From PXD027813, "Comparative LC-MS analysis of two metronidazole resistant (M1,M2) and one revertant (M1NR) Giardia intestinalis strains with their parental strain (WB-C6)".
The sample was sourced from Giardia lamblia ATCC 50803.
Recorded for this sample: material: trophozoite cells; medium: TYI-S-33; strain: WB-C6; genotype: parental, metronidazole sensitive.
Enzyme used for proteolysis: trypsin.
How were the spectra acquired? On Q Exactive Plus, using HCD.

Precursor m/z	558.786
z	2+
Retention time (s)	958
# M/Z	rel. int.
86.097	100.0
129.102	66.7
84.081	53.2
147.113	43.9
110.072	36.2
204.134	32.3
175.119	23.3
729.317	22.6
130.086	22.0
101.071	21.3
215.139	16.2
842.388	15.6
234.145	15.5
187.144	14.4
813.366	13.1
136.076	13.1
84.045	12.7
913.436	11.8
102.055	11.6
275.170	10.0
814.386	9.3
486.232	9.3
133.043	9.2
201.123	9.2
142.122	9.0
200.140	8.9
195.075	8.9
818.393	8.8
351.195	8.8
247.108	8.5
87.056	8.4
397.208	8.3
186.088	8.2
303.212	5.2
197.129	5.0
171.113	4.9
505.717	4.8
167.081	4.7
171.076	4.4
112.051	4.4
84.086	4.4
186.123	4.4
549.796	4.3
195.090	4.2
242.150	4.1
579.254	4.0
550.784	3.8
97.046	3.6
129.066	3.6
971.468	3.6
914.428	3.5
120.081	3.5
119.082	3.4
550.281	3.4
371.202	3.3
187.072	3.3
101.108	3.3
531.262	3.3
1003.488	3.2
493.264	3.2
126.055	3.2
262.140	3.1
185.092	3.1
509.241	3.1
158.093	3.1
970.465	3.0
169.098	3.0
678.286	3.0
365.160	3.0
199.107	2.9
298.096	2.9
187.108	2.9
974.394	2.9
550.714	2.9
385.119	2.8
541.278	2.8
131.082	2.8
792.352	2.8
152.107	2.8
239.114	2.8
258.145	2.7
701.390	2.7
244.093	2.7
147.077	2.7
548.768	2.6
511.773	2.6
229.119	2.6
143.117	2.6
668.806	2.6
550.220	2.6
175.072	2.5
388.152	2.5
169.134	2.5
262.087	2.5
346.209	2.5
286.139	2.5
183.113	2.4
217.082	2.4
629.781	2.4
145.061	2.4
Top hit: RVDDENLAGK
Estimated confidence: almost certain, 99%
Formula: C45H77N15O18
Explained intensity: 52%
From protein: FtsJ cell division protein (GL50803_0016993, A8BBN3)
Species: Giardia intestinalis
Observed mass: 1115.557 Da
Order taken from the database: R1-D3, E5-N6
Annotation: y1 (147.11); y2 (204.13); y3 (275.17); b3 (371.20); b4 (486.23); b6 (729.32); b6^2 (365.16); b7 (842.39); b8 (913.44); b9 (970.47); y1-H2O (129.10); y1-NH3 (130.09); y2-H2O (186.12); y2-NH3 (187.11); y3-NH3 (258.15); parent-NH3^2 (550.28); int. LAG (242.15); immonium E-H2O (84.05); immonium K-NH3 (84.08); immonium L/I (86.10); immonium N (87.06); immonium K (101.11); immonium E (102.06); parent-NH3^2 isotope (550.78); b9 isotope (971.47)